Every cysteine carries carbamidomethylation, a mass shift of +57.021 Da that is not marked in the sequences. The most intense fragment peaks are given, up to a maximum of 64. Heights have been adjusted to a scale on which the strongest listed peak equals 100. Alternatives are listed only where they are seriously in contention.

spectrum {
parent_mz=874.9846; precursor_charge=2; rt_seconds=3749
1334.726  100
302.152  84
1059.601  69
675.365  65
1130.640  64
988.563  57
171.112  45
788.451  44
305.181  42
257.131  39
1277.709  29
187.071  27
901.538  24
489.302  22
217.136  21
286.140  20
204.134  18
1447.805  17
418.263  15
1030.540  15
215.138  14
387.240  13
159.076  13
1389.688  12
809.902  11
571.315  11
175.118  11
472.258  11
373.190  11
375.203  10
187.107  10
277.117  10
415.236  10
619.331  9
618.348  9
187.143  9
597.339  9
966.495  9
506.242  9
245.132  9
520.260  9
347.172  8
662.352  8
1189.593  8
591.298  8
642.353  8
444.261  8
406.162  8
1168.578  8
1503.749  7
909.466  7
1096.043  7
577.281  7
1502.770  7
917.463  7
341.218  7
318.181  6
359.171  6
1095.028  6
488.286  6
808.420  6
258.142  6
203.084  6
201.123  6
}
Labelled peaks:
  1334.73 y14
  302.15 b3
  1059.60 y11
  675.37 y7
  1130.64 y12
  988.56 y10
  171.11 b2
  788.45 y8
  305.18 y3
  1277.71 y13
  187.07 internal GE
  901.54 y9
  489.30 y5
  217.14 internal MI-CO
  204.13 y2
  1447.81 y15
  418.26 y4
  215.14 internal IT
  387.24 a4
  159.08 internal AS
  472.26 b5
  373.19 internal AMIG
  187.11 y2-NH3
  415.24 b4
  619.33 b6
  618.35 y6
  187.14 internal IT-CO
  245.13 internal MI
  347.17 internal GFAA
  444.26 a5
  318.18 internal IGF
  203.08 internal AM
  201.12 internal SL
Plausible peptides:
#1 VAMIGFAASLLGEAITGK 99%
Elemental formula: C79H133N19O23S
Monoisotopic mass: 1747.9542 Da
Precursor error: +0.2 ppm
Intensity explained: 75%
Backbone bonds with an ion: 15 of 17
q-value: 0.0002
Observed mass: 1747.955 Da
Order taken from the database: V1-A2, G17-K18

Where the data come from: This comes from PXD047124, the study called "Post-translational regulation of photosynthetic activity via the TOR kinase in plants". The sample comes from Nicotiana benthamiana. Sample conditions: material: leaf; treatment: biotin labelling; time: 30 min; extract: streptavidin enrichment of biotinylated proteins. The protein sample was treated with trypsin for digestion. Run on Q Exactive, fragmented with HCD.